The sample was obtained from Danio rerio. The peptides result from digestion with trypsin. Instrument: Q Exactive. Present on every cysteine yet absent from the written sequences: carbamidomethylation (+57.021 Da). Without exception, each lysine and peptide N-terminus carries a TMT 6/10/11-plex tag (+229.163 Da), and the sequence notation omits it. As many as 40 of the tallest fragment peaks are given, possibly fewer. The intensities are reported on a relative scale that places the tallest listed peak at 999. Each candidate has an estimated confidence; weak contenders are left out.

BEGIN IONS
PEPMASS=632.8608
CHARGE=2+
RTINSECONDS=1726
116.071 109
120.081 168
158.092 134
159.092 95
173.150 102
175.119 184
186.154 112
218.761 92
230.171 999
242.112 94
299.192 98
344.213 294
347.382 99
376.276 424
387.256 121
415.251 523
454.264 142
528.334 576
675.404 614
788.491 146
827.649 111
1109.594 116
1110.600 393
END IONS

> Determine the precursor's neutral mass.
From (m/z − 1.00728) × 2 we get 1263.707 Da.

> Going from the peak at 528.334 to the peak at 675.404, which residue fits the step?
Spacing 147.070 -> phenylalanine (F), residue mass 147.068.

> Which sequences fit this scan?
{"NAIFINTSR": "almost certain, 99%"}

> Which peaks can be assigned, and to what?
- 175.119: y1 +R
- 344.213: b1 +N
- 415.251: b2 +A
- 528.334: b3 +I
- 675.404: b4 +F
- 788.491: b5 +I
- 158.092: y1-NH3
- 387.256: a2
- 120.081: imm F
- 230.171: whole tag